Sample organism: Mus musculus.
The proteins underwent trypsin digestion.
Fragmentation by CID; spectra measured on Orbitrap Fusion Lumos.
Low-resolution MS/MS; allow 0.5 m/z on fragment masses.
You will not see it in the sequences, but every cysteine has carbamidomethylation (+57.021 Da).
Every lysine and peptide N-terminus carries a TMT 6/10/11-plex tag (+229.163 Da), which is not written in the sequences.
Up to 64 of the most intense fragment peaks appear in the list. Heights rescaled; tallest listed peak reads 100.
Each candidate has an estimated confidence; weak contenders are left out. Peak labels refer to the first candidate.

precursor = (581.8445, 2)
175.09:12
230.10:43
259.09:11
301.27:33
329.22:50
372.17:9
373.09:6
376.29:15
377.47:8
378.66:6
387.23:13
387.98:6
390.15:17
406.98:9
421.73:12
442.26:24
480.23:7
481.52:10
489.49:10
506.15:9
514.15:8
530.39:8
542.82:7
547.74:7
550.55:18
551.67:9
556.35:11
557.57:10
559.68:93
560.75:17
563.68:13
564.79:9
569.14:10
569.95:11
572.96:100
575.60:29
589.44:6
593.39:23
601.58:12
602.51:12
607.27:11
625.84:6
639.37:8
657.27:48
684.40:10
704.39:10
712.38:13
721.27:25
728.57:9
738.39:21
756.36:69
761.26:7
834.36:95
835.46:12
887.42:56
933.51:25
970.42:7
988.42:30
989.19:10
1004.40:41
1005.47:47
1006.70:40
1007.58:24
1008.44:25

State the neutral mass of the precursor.
Subtract 1.00728 from the m/z and multiply the result by 2: 1161.674 Da.

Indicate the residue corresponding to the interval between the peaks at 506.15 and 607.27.
Observed 101.12, residue mass 101.05, matched to threonine (T).

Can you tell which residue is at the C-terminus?
Arginine, written R.

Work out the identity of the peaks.
mz,ion
175.09,y1 +R
406.98,y3 +MT
506.15,y4 +V
607.27,y5 +T
721.27,y6 +N
834.36,y7 +L
329.22,b1 +V
442.26,b2 +L
556.35,b3 +N
657.27,b4 +T
756.36,b5 +V
887.42,b6 +M
988.42,b7 +T
259.09,y2-NH3
639.37,b4-H2O
738.39,b5-H2O
970.42,b7-H2O
301.27,a1
572.96,prec-H2O^2
835.46,y7+i

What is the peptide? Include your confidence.
VLNTVMTR - 99%

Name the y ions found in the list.
y1, y3, y4, y5, y6 and y7.

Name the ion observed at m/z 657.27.
It is b4 at m/z 657.27: the first 4 residues (VLNT), charge 1+.

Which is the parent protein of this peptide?
3'-5' exoribonuclease HELZ2 (Helz2, E9QAM5), residues 1143 to 1150; it is shared, with other genes numbering 1.

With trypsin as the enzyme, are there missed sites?
Zero.